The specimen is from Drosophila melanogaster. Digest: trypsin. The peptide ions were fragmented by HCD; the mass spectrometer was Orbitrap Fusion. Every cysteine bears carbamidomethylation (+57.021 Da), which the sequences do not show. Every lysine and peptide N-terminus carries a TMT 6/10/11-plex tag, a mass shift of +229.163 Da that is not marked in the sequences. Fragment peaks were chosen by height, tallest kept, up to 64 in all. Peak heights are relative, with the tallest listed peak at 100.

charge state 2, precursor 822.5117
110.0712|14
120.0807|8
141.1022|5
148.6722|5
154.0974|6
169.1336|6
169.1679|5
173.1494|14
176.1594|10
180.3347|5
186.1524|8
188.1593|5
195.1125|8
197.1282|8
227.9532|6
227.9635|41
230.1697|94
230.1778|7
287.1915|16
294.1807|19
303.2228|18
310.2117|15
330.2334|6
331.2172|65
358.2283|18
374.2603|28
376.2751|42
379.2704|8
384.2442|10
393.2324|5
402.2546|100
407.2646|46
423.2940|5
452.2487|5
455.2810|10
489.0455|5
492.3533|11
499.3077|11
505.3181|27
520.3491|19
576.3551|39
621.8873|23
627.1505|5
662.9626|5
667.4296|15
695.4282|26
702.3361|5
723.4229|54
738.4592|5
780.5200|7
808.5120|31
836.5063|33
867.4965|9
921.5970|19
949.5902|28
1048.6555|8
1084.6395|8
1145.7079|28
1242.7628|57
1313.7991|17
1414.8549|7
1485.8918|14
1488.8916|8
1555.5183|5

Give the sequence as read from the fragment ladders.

The precursor at m/z 822.5117 with charge 2+ has a neutral mass of 1643.009 Da.

For the y series, read from the C-terminus and start from water plus a proton (19.018):
y1 376.2751: +357.2573 = K(+229.16)
y2 505.3181: +129.0430 = E
y3 576.3551: +71.0370 = A
y4 723.4229: +147.0678 = F
y5 836.5063: +113.0834 = L/I
y6 949.5902: +113.0839 = L/I
y7 1048.6555: +99.0653 = V
y8 1145.7079: +97.0524 = P
y9 1242.7628: +97.0549 = P
y10 1313.7991: +71.0363 = A
Intact peptide (MH+) less the final y ion: 330.22 = T with the terminal +229.16

Reading the b ions from the N-terminus, with a proton (1.007) as the start:
b1 331.2172: +330.2099 = T with the terminal +229.16
b2 402.2546: +71.0374 = A
b3 499.3077: +97.0531 = P
b5 695.4282: +196.1205 = a gap, perhaps P + V
b6 808.5120: +113.0838 = L/I
b7 921.5970: +113.0850 = L/I

The matching sequence is TAPPVLIFAEK, which has a calculated mass of 1643.006 Da. These steps cannot tell L from I.

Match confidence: 99%
Ions assigned: imm. F (120.0807), int PV-CO (169.1336), int PP (195.1125), int PV (197.1282), intact tag (230.1697), int PPV (294.1807), a1 (303.2228), int PVL (310.2117), b1 (331.2172), a2 (374.2603), y1 (376.2751), b2-H2O (384.2442), b2 (402.2546), int PPVL (407.2646), int PVLI (423.2940), b3 (499.3077), y2 (505.3181), int PPVLI (520.3491), y3 (576.3551), y9++ (621.8873), a5 (667.4296), b5 (695.4282), y4 (723.4229), a6 (780.5200), b6 (808.5120), y5 (836.5063), b7 (921.5970), y6 (949.5902), y7 (1048.6555), y8 (1145.7079), y9 (1242.7628), y10 (1313.7991)